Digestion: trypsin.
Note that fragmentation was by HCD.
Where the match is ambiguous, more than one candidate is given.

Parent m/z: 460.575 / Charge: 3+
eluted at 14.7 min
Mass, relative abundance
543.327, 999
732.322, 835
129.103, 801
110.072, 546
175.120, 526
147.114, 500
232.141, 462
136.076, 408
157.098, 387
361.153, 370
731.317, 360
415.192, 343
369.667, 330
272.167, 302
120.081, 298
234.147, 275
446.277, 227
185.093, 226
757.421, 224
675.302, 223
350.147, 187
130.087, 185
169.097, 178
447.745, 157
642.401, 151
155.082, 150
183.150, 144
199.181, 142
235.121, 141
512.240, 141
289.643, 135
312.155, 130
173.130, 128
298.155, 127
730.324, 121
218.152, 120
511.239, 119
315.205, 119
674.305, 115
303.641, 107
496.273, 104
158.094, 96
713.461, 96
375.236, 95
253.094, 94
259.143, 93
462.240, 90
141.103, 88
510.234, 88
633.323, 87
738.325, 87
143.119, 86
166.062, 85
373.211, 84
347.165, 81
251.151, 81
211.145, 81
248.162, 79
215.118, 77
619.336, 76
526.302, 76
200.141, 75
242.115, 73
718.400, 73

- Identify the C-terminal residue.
  Arginine, i.e. R.

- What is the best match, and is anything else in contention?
  KMEPHDVPAVTR
ID confidence: 0.99

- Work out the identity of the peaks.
  immonium H	110.07
y1-NH3	158.09
y1	175.12
y2-NH3	259.14
y5^2	272.17
b5-NH3^2	303.64
b5^2	312.16
internal-PHD	350.15
b6-NH3^2	361.15
b6^2	369.67
y3	375.24
y4	446.28
y8^2	447.75
y9^2	496.27
y5-NH3	526.30
y5	543.33
y6	642.40
b6	738.33
y7	757.42

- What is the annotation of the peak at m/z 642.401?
  The identity of the m/z 642.401 peak is y6: the last 6 residues (VPAVTR), charge 1+.